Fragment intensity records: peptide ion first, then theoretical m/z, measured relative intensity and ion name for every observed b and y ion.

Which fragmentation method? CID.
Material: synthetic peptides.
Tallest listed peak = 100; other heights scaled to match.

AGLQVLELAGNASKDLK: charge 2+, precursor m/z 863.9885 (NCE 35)
<peaks>
#1 242.150[1] "b3"
#2 260.197[9] "y2"
#3 370.208[7] "b4"
#4 375.224[10] "y3"
#5 416.730[1] "y8^2"
#6 452.248[12] "y9^2"
#7 469.277[15] "b5"
#8 503.319[8] "y4"
#9 573.312[6] "y11^2"
#10 582.361[10] "b6"
#11 590.351[11] "y5"
#12 629.854[2] "y12^2"
#13 661.388[12] "y6"
#14 679.388[5] "y13^2"
#15 711.404[16] "b7"
#16 734.394[30] "b15^2"
#17 743.417[12] "y14^2"
#18 775.431[19] "y7"
#19 790.936[3] "b16^2"
#20 799.959[13] "y15^2"
#21 824.488[22] "b8"
#22 828.470[5] "y16^2"
#23 832.452[100] "y8"
#24 895.525[16] "b9"
#25 903.489[74] "y9"
#26 952.546[3] "b10"
#27 1016.573[60] "y10"
#28 1066.589[4] "b11"
#29 1137.626[13] "b12"
#30 1145.616[55] "y11"
#31 1224.658[4] "b13"
#32 1258.700[58] "y12"
#33 1352.753[5] "b14"
#34 1357.769[16] "y13"
#35 1467.780[60] "b15"
#36 1485.827[2] "y14"
#37 1580.864[20] "b16"
#38 1598.911[4] "y15"
</peaks>

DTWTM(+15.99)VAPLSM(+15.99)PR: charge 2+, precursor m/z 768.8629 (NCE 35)
<peaks>
#1 217.082[1] "b2"
#2 272.172[6] "y2"
#3 394.210[1] "y7^2"
#4 403.161[1] "b3"
#5 419.207[7] "y3"
#6 504.209[3] "b4"
#7 506.239[9] "y4"
#8 517.262[1] "y9^2"
#9 567.786[4] "y10^2"
#10 619.323[2] "y5"
#11 651.244[7] "b5"
#12 660.826[14] "y11^2"
#13 711.349[8] "y12^2"
#14 716.376[100] "y6"
#15 750.313[31] "b6"
#16 787.413[52] "y7"
#17 821.350[41] "b7"
#18 886.482[16] "y8"
#19 918.403[1] "b8"
#20 1031.487[6] "b9"
#21 1033.517[9] "y9"
#22 1118.519[6] "b10"
#23 1134.565[6] "y10"
#24 1265.554[8] "b11"
#25 1320.644[1] "y11"
#26 1362.607[1] "b12"
#27 1421.692[1] "y12"
</peaks>

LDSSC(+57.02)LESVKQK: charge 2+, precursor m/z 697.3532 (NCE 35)
<peaks>
#1 229.118[3] "b2"
#2 275.171[5] "y2"
#3 316.150[1] "b3"
#4 403.182[12] "b4"
#5 403.266[12] "y3"
#6 496.266[3] "y8^2"
#7 502.335[5] "y4"
#8 539.782[9] "y9^2"
#9 560.271[1] "b10^2"
#10 563.213[3] "b5"
#11 583.298[100] "y10^2"
#12 589.367[24] "y5"
#13 624.300[1] "b11^2"
#14 640.811[16] "y11^2"
#15 676.297[4] "b6"
#16 718.409[15] "y6"
#17 805.340[4] "b7"
#18 831.493[15] "y7"
#19 892.372[1] "b8"
#20 991.440[11] "b9"
#21 991.524[11] "y8"
#22 1078.556[5] "y9"
#23 1119.535[3] "b10"
#24 1165.588[5] "y10"
#25 1247.594[9] "b11"
#26 1280.615[1] "y11"
</peaks>

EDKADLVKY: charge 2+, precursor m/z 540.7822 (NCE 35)
<peaks>
#1 182.081[40] "y1"
#2 245.077[2] "b2"
#3 280.122[1] "b5^2"
#4 310.176[100] "y2"
#5 319.181[2] "y5^2"
#6 354.700[1] "y6^2"
#7 373.172[4] "b3"
#8 386.198[1] "b7^2"
#9 409.245[20] "y3"
#10 418.747[69] "y7^2"
#11 444.209[7] "b4"
#12 450.245[46] "b8^2"
#13 476.261[60] "y8^2"
#14 522.329[73] "y4"
#15 559.236[23] "b5"
#16 637.356[24] "y5"
#17 672.320[7] "b6"
#18 708.393[39] "y6"
#19 771.388[77] "b7"
#20 836.488[10] "y7"
#21 899.483[36] "b8"
#22 951.515[1] "y8"
</peaks>

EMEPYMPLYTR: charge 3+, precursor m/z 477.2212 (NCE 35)
<peaks>
#1 175.119[1] "y1"
#2 220.119[1] "y3^2"
#3 261.090[1] "b2"
#4 276.167[1] "y2"
#5 276.661[1] "y4^2"
#6 325.187[100] "y5^2"
#7 390.707[9] "y6^2"
#8 439.230[26] "y3"
#9 472.239[1] "y7^2"
#10 487.186[6] "b4"
#11 520.765[48] "y8^2"
#12 552.314[6] "y4"
#13 585.287[6] "y9^2"
#14 649.367[44] "y5"
#15 650.249[51] "b5"
#16 780.407[1] "y6"
#17 781.290[38] "b6"
#18 878.342[2] "b7"
#19 943.471[1] "y7"
</peaks>

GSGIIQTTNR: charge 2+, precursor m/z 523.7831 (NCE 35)
<peaks>
#1 175.119[2] "y1"
#2 202.082[2] "b3"
#3 289.162[8] "y2"
#4 310.162[1] "y5^2"
#5 315.166[28] "b4"
#6 366.704[4] "y6^2"
#7 390.210[16] "y3"
#8 423.246[2] "y7^2"
#9 428.250[28] "b5"
#10 451.756[8] "y8^2"
#11 491.257[41] "y4"
#12 495.272[3] "y9^2"
#13 556.309[12] "b6"
#14 619.316[75] "y5"
#15 657.357[5] "b7"
#16 732.400[100] "y6"
#17 758.404[3] "b8"
#18 845.484[2] "y7"
#19 872.447[2] "b9"
#20 902.505[3] "y8"
#21 989.537[1] "y9"
</peaks>

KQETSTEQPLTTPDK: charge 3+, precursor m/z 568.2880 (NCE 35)
<peaks>
#1 244.129[1] "b4^2"
#2 257.161[1] "b2"
#3 262.140[1] "y2"
#4 281.148[1] "y5^2"
#5 287.645[1] "b5^2"
#6 337.690[1] "y6^2"
#7 338.169[1] "b6^2"
#8 359.193[10] "y3"
#9 386.203[97] "b3"
#10 386.216[97] "y7^2"
#11 402.690[19] "b7^2"
#12 450.245[17] "y8^2"
#13 460.240[13] "y4"
#14 466.720[81] "b8^2"
#15 487.251[5] "b4"
#16 514.767[8] "y9^2"
#17 515.246[8] "b9^2"
#18 561.288[15] "y5"
#19 571.788[1] "b10^2"
#20 574.283[3] "b5"
#21 608.806[1] "y11^2"
#22 622.312[15] "b11^2"
#23 659.330[1] "y12^2"
#24 672.836[7] "b12^2"
#25 674.372[7] "y6"
#26 675.331[12] "b6"
#27 721.362[1] "b13^2"
#28 723.852[1] "y13^2"
#29 771.425[100] "y7"
#30 778.876[2] "b14^2"
#31 804.373[21] "b7"
#32 899.483[7] "y8"
#33 932.432[35] "b8"
#34 1028.526[1] "y9"
#35 1029.485[1] "b9"
#36 1129.573[1] "y10"
#37 1216.606[1] "y11"
</peaks>

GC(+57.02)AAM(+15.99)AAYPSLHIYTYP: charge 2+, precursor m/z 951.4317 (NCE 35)
<peaks>
#1 279.134[1] "y2"
#2 289.096[1] "b3"
#3 360.134[1] "b4"
#4 380.182[1] "y3"
#5 497.256[1] "y8^2"
#6 507.169[1] "b5"
#7 543.245[1] "y4"
#8 578.206[1] "b6"
#9 627.314[1] "y10^2"
#10 649.243[5] "b7"
#11 656.329[1] "y5"
#12 680.313[1] "b13^2"
#13 698.351[1] "y12^2"
#14 761.844[4] "b14^2"
#15 771.869[1] "y13^2"
#16 793.388[3] "y6"
#17 807.387[1] "y14^2"
#18 812.307[48] "b8"
#19 812.368[48] "b15^2"
#20 893.900[100] "b16^2"
#21 906.472[1] "y7"
#22 909.359[2] "b9"
#23 922.921[1] "y16^2"
#24 993.504[1] "y8"
#25 996.391[1] "b10"
#26 1090.557[41] "y9"
#27 1109.475[2] "b11"
#28 1246.534[2] "b12"
#29 1253.620[16] "y10"
#30 1324.657[4] "y11"
#31 1359.618[4] "b13"
#32 1395.694[4] "y12"
#33 1522.682[7] "b14"
#34 1542.730[2] "y13"
#35 1613.767[1] "y14"
#36 1623.729[9] "b15"
#37 1786.793[1] "b16"
</peaks>

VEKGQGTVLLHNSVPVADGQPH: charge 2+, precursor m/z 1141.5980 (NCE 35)
<peaks>
#1 357.213[1] "b3"
#2 438.210[20] "y4"
#3 542.293[4] "b5"
#4 553.237[5] "y5"
#5 599.315[1] "b6"
#6 624.274[11] "y6"
#7 638.854[1] "b12^2"
#8 682.370[2] "b13^2"
#9 685.844[1] "y13^2"
#10 700.362[1] "b7"
#11 723.342[2] "y7"
#12 742.386[1] "y14^2"
#13 780.431[1] "b15^2"
#14 799.431[6] "b8"
#15 820.395[98] "y8"
#16 829.965[1] "b16^2"
#17 842.444[1] "y16^2"
#18 865.483[1] "b17^2"
#19 912.515[8] "b9"
#20 919.463[6] "y9"
#21 922.997[4] "b18^2"
#22 934.984[1] "y18^2"
#23 951.508[1] "b19^2"
#24 963.495[23] "y19^2"
#25 1006.495[27] "y10"
#26 1015.537[36] "b20^2"
#27 1025.599[18] "b10"
#28 1027.542[23] "y20^2"
#29 1064.063[10] "b21^2"
#30 1092.064[3] "y21^2"
#31 1120.538[19] "y11"
#32 1162.658[20] "b11"
#33 1257.597[30] "y12"
#34 1276.701[12] "b12"
#35 1363.733[9] "b13"
#36 1370.681[20] "y13"
#37 1462.801[100] "b14"
#38 1483.765[18] "y14"
#39 1559.854[3] "b15"
#40 1582.834[8] "y15"
#41 1658.922[15] "b16"
#42 1683.881[1] "y16"
#43 1729.960[8] "b17"
#44 1740.903[5] "y17"
#45 1844.986[43] "b18"
#46 1868.961[1] "y18"
#47 1902.008[4] "b19"
#48 1925.983[1] "y19"
</peaks>

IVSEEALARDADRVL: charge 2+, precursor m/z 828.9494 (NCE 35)
<peaks>
#1 231.170[1] "y2"
#2 300.192[1] "b3"
#3 387.271[51] "y3"
#4 422.735[1] "y7^2"
#5 429.234[1] "b4"
#6 458.254[3] "y8^2"
#7 485.272[2] "b9^2"
#8 502.298[2] "y4"
#9 514.796[1] "y9^2"
#10 550.315[29] "y10^2"
#11 558.277[3] "b5"
#12 573.336[57] "y5"
#13 578.304[1] "b11^2"
#14 614.836[20] "y11^2"
#15 629.314[4] "b6"
#16 635.817[1] "b12^2"
#17 679.357[3] "y12^2"
#18 688.362[14] "y6"
#19 713.868[53] "b13^2"
#20 722.873[17] "y13^2"
#21 742.398[4] "b7"
#22 763.402[20] "b14^2"
#23 772.407[100] "y14^2"
#24 813.435[3] "b8"
#25 844.464[1] "y7"
#26 915.501[1] "y8"
#27 969.536[12] "b9"
#28 1028.585[1] "y9"
#29 1084.563[81] "b10"
#30 1099.622[1] "y10"
#31 1155.600[5] "b11"
#32 1228.664[1] "y11"
#33 1270.627[91] "b12"
#34 1357.707[1] "y12"
#35 1426.729[1] "b13"
#36 1444.739[1] "y13"
#37 1543.807[1] "y14"
</peaks>

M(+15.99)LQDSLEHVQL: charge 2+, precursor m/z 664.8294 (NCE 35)
<peaks>
#1 260.160[5] "y2"
#2 261.127[9] "b2"
#3 313.169[1] "y5^2"
#4 359.229[2] "y3"
#5 389.185[10] "b3"
#6 413.227[1] "y7^2"
#7 485.719[3] "b8^2"
#8 496.288[10] "y4"
#9 504.212[7] "b4"
#10 535.253[10] "b9^2"
#11 591.244[7] "b5"
#12 591.312[7] "y10^2"
#13 599.282[100] "b10^2"
#14 625.330[10] "y5"
#15 704.328[4] "b6"
#16 738.414[6] "y6"
#17 825.446[8] "y7"
#18 833.371[4] "b7"
#19 940.473[18] "y8"
#20 970.430[6] "b8"
#21 1068.532[13] "y9"
#22 1069.498[28] "b9"
#23 1181.616[1] "y10"
#24 1197.557[1] "b10"
</peaks>